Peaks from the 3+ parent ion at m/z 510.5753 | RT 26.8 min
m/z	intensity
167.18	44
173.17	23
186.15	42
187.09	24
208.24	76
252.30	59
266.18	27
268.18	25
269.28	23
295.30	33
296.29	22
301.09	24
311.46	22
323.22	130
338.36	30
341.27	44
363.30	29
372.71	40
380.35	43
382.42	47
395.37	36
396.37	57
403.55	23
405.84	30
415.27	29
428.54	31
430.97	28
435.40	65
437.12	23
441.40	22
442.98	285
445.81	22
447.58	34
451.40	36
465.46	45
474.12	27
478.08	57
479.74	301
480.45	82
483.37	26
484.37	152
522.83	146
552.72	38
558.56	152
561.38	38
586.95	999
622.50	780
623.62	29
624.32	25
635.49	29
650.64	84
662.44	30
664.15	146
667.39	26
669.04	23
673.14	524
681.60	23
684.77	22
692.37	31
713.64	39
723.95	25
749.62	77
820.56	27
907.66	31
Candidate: GQTAGASFC(cam)SKPYR
Confidence in the match: 99%
Close rivals: none close
Modified residues: carbamidomethylation on C9
Molecular formula: C65H100N20O21S
Calculated mass: 1528.7093 Da
Precursor mass error: -3.4 ppm
Matched intensity: 57%
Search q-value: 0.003
Species: Drosophila melanogaster
Order not fixed by the main ion series: G1-Q2, S7-C9, Y13-R14
Peak assignments: 586.95 is y10++ | 622.50 is y11++ | 673.14 is y12++ | 558.56 is y9++ | 484.37 is b10++ | 522.83 is y8++ | 664.15 is y12-H2O++ | 650.64 is y5 | 435.40 is y3 | 186.15 is b2 | 338.36 is y2 | 415.27 is b5

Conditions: The origin of the sample is Drosophila melanogaster. Conditions of this sample: strain: S2; material: cells, immunoprecipitated gel band. Peptides were produced with trypsin as the protease. Fragmentation by CID; spectra measured on LTQ Orbitrap Elite. Fragment tolerance: 0.5 m/z.